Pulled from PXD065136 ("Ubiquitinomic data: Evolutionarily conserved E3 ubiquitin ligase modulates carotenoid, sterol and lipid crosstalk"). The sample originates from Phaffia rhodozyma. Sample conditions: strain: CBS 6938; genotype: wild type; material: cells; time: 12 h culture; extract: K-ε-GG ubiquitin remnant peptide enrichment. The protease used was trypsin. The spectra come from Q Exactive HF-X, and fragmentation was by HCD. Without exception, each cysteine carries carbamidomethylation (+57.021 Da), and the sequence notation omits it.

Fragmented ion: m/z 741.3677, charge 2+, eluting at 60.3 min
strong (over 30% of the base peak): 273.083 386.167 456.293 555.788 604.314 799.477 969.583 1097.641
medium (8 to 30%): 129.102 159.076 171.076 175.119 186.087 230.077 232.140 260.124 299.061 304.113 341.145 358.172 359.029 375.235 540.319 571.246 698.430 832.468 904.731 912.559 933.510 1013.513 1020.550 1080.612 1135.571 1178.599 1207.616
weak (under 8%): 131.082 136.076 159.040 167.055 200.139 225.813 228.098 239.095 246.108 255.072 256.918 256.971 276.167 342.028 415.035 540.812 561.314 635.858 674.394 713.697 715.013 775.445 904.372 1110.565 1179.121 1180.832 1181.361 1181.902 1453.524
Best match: SASTDSTGTLWVTR, 90%
Modified residues: none | Theoretical neutral mass: 1480.7158 Da | Precursor error: +3.4 ppm | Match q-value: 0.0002 | Protein: Predicted regulator of rRNA gene transcription (MYB-binding protein) (A0A0F7SIG4) | Residues: 634-647 | Taxon: Phaffia rhodozyma | Precursor neutral mass: 1480.721 Da | Residues whose order the peaks leave open: S1-A2
Annotated peaks: y1+ = 175.119, y7+ = 832.468, y10+ = 1135.571, b2+ = 159.076, y9+ = 1020.550, y8+ = 933.510, y3+ = 375.235, y4+ = 561.314, b3+ = 246.108, y2+ = 276.167, a2+ = 131.082, b3-H2O+ = 228.098, y6+ = 775.445, y5+ = 674.394